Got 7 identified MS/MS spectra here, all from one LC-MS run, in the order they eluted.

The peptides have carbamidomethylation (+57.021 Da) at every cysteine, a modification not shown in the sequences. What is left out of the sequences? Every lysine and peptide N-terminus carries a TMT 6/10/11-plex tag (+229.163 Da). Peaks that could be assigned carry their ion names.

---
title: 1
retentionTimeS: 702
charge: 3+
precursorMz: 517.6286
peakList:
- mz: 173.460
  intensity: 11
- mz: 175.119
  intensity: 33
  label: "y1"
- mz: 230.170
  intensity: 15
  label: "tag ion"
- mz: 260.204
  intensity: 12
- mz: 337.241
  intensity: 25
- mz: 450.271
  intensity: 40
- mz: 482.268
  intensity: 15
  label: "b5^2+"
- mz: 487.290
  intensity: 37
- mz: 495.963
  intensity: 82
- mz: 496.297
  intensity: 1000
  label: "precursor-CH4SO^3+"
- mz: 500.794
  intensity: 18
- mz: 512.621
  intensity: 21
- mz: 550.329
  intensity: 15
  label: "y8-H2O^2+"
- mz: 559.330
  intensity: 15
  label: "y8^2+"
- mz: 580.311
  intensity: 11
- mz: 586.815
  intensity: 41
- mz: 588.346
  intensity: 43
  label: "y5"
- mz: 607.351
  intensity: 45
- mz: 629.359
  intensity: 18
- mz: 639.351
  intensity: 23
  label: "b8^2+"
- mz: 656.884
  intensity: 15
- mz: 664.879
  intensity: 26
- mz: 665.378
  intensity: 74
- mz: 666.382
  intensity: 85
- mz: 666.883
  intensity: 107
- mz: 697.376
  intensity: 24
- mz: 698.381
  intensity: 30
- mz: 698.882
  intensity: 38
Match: GM(+15.99)KGDTVNVR
Confidence: very likely, 90%

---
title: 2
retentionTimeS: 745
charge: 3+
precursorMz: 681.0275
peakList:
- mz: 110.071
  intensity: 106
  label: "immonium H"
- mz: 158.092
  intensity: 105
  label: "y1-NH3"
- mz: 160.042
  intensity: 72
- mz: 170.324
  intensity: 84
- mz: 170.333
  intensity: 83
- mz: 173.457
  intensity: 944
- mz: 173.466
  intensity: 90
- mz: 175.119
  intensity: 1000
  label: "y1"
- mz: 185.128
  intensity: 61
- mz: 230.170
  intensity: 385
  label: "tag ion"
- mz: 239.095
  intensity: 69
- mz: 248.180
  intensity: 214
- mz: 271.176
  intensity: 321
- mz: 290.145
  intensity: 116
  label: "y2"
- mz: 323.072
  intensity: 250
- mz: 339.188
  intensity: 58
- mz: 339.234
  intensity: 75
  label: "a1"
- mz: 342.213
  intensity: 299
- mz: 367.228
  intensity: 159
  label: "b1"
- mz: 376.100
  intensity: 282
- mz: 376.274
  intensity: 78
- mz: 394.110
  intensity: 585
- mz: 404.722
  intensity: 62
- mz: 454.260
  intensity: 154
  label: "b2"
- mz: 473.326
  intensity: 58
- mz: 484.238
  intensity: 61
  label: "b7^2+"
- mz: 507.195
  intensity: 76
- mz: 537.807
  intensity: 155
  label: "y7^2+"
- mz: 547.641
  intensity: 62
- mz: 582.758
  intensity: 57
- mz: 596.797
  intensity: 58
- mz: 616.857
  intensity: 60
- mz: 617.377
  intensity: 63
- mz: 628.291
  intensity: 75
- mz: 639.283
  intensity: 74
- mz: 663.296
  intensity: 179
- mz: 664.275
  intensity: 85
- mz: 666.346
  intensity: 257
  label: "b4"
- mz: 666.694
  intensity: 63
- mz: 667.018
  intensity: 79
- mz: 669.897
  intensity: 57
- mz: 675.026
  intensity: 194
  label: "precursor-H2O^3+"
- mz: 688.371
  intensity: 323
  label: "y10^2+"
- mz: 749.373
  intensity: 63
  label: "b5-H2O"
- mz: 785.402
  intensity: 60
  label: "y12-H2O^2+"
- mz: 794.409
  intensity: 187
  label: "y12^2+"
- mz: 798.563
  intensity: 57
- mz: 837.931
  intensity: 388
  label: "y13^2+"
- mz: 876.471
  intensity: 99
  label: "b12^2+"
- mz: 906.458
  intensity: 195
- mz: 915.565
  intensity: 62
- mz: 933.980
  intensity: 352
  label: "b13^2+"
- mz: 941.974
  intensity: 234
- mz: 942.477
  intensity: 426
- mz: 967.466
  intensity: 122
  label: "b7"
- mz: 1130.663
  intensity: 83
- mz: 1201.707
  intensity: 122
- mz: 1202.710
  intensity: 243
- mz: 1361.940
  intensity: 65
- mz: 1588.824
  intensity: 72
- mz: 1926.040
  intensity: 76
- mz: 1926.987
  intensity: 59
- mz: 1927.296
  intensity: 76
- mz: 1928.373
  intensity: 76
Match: HSPDTAEGQLKEDR
Confidence: very likely, 90%

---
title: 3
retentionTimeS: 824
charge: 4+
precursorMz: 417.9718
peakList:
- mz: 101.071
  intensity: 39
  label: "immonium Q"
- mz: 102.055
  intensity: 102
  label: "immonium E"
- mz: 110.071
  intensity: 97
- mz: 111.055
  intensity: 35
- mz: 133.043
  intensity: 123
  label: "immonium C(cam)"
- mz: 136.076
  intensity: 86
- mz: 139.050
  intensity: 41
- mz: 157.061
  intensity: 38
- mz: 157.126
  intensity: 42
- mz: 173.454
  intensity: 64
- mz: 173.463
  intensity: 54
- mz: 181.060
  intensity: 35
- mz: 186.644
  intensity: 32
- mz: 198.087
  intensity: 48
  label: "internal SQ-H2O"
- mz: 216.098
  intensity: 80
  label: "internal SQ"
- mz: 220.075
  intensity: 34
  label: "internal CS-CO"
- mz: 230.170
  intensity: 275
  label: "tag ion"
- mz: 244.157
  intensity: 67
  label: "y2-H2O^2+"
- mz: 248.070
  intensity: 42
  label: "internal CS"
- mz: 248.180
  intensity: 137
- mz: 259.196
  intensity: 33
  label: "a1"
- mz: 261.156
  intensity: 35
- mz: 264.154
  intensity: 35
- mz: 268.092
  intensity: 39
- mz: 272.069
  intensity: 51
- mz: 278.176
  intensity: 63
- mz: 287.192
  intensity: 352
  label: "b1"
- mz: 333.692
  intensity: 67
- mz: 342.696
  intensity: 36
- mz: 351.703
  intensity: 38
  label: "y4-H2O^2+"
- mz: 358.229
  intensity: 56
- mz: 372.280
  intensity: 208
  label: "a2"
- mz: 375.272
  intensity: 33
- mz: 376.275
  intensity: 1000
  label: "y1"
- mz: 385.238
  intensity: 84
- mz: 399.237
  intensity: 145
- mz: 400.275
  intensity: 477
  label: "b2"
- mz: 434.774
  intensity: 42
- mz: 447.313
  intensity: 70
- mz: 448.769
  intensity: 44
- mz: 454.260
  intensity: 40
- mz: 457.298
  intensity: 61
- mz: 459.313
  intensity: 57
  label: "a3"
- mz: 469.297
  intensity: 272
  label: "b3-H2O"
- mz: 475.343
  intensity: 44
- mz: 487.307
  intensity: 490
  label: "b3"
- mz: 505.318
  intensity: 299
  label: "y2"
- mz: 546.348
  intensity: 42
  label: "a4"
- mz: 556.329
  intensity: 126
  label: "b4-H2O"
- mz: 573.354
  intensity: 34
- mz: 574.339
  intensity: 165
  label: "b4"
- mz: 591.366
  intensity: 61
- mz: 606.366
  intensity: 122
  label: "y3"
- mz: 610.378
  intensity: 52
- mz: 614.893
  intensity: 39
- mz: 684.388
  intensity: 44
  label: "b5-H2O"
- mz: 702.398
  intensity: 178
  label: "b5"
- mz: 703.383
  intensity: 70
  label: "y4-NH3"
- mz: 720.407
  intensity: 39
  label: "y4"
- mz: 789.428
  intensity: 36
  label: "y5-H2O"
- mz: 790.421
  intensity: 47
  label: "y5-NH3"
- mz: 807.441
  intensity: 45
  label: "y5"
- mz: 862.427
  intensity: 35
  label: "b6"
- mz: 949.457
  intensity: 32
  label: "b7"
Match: GLSSQCSNTEK
Confidence: near certain, 99%

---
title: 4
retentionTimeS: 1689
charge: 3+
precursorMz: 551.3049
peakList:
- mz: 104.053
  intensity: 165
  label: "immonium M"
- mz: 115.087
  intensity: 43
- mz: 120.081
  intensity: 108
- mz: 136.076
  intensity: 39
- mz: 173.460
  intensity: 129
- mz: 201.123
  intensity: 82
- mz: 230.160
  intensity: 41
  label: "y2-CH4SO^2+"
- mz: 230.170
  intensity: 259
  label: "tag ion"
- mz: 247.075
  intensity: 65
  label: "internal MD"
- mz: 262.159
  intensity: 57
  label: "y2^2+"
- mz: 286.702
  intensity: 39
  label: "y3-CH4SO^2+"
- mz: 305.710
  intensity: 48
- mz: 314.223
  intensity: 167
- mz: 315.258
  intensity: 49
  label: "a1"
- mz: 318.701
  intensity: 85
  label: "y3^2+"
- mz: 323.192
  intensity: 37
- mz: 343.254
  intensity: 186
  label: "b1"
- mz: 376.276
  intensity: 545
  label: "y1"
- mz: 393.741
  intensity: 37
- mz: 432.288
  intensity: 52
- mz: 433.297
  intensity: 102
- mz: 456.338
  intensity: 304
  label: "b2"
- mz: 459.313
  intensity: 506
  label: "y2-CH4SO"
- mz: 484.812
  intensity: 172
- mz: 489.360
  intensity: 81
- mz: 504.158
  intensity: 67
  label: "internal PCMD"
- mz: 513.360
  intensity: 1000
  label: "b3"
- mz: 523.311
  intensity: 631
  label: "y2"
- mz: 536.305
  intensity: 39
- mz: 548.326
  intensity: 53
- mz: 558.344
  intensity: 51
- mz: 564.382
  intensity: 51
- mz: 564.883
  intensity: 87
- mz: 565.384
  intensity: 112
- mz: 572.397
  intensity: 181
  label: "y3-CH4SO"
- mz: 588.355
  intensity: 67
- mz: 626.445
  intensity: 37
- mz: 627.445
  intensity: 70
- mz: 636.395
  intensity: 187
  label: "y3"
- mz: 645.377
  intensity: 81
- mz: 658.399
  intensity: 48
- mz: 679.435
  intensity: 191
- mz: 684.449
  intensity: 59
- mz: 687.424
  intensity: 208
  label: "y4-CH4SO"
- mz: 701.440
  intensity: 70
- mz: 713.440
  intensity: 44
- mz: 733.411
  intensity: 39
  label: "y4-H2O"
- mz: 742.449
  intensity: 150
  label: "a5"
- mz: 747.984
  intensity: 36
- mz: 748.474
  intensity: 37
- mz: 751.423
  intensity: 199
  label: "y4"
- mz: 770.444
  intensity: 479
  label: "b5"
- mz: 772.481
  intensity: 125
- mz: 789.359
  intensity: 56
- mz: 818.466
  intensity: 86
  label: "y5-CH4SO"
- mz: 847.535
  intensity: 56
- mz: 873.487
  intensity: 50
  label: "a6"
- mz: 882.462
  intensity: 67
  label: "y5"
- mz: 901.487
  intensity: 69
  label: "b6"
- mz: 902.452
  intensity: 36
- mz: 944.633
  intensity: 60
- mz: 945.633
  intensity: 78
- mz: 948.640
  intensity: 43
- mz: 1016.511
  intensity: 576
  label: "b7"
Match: LLGPCMDIM(+15.99)K
Confidence: near certain, 99%

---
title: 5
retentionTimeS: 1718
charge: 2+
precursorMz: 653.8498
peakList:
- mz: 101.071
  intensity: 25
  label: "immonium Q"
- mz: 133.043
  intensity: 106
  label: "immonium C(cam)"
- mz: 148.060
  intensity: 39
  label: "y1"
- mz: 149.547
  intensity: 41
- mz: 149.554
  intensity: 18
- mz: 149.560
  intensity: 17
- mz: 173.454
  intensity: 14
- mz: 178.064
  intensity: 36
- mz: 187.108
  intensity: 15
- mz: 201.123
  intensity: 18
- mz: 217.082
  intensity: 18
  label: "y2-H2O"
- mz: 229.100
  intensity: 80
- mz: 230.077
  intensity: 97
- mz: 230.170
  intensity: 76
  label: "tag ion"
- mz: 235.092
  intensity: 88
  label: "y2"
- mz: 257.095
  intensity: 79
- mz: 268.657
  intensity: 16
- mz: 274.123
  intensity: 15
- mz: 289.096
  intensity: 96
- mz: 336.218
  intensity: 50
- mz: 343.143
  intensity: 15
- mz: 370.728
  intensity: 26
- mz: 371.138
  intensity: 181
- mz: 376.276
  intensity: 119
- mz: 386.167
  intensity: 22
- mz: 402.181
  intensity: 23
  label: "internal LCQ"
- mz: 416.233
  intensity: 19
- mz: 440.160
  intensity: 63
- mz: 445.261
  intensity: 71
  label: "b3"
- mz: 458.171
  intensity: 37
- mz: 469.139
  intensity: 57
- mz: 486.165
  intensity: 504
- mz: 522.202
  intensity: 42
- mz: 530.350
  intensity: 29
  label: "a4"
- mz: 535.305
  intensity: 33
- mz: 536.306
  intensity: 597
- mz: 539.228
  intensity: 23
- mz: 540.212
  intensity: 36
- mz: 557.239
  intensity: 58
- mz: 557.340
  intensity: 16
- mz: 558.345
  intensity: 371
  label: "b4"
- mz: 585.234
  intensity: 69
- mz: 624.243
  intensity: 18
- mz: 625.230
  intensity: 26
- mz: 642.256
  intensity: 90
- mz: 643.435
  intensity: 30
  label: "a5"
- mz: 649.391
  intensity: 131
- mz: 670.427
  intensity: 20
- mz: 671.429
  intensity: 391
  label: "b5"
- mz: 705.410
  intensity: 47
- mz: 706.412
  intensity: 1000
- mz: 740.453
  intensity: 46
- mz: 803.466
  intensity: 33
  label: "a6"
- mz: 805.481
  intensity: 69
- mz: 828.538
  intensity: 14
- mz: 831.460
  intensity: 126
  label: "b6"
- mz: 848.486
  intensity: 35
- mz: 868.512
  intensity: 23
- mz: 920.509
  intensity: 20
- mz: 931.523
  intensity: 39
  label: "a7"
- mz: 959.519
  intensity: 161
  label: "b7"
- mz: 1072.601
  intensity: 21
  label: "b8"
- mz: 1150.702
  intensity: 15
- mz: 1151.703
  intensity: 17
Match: GSALLCQLSE
Confidence: near certain, 99%

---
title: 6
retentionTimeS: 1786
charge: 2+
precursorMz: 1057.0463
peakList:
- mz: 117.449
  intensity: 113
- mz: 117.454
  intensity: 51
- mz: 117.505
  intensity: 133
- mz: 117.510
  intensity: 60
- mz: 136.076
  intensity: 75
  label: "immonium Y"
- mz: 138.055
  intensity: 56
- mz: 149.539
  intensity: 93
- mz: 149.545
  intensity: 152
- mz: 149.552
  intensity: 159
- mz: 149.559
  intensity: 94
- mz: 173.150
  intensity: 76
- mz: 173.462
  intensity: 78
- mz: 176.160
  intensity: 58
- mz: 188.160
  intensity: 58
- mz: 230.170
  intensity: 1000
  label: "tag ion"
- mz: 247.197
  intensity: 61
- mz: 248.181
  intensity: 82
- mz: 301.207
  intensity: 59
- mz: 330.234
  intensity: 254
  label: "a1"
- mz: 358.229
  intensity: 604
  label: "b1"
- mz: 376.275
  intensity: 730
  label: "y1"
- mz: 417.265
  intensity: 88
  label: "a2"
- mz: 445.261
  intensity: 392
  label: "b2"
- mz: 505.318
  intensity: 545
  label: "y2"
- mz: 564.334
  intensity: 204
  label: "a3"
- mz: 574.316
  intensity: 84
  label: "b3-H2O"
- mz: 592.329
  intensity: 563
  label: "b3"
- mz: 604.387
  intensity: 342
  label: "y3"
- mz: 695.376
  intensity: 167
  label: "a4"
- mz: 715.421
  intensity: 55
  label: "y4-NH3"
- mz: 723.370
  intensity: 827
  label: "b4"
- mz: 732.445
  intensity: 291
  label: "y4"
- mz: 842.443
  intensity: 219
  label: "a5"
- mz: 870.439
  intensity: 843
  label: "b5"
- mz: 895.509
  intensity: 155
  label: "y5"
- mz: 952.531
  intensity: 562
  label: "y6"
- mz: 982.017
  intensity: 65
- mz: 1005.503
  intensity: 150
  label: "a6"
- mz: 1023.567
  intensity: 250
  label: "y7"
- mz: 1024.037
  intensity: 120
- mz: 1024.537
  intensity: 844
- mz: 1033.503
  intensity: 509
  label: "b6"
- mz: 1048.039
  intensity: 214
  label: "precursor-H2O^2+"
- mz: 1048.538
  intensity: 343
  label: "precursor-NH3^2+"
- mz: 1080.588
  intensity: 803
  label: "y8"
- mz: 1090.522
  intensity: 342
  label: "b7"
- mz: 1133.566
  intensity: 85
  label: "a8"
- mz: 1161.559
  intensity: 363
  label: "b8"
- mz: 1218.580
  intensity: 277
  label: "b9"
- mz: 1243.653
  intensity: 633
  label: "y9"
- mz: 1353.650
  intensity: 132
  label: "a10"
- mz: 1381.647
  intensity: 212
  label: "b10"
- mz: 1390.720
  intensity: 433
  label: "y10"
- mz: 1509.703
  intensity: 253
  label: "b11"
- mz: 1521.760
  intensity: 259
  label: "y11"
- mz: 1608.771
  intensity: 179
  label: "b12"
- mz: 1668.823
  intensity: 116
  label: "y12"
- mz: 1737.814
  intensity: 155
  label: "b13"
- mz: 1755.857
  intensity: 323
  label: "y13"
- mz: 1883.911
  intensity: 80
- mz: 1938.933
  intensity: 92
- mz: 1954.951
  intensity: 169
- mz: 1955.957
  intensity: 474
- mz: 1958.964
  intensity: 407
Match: QSFMFYGAGYQVEK
Confidence: near certain, 99%

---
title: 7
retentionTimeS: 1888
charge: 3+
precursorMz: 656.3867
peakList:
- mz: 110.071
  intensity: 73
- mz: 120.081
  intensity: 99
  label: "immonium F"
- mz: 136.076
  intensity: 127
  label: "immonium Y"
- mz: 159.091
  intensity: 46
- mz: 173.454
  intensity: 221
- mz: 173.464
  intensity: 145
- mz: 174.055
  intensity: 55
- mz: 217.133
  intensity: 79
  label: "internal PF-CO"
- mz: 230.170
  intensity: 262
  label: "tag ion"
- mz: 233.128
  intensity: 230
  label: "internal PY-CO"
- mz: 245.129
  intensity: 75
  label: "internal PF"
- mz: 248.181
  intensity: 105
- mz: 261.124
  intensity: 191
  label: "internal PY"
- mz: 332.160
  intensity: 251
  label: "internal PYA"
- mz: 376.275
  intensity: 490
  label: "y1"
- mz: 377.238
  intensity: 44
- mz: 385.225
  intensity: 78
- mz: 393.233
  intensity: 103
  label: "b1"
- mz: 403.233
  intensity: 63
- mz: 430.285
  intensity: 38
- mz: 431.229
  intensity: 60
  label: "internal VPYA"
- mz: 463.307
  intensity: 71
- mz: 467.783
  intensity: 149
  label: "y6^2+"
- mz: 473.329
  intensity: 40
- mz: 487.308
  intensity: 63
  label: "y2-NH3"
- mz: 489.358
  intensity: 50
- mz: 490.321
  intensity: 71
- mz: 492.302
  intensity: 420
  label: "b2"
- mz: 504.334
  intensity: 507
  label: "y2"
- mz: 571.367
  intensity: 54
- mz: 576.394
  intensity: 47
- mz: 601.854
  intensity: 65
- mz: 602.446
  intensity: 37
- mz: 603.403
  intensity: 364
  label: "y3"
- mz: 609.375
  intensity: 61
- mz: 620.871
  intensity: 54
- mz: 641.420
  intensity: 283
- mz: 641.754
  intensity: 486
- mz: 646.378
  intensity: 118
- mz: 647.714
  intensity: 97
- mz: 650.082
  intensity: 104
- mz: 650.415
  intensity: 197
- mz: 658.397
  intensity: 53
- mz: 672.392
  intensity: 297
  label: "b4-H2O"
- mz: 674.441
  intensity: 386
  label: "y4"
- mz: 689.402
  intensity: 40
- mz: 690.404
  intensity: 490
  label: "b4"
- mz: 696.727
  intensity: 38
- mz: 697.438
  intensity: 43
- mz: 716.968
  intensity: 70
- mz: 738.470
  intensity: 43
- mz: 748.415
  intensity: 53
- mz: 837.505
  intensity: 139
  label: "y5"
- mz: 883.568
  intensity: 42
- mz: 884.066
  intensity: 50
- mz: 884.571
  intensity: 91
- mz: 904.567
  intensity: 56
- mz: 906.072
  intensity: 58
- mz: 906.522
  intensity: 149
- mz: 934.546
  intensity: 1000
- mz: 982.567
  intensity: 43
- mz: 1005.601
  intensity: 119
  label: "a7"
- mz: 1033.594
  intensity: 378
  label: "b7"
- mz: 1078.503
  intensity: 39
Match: YVPTPFVPYAVQK
Confidence: near certain, 99%

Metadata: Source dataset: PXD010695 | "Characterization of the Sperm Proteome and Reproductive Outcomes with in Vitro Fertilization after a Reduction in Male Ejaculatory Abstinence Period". Species of origin: Homo sapiens. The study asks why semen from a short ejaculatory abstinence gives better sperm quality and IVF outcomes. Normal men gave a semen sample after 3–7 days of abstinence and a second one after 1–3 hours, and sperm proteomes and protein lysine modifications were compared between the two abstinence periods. The peptides come from proteins digested with trypsin. Acquisition details: instrument Orbitrap Fusion, fragmentation HCD.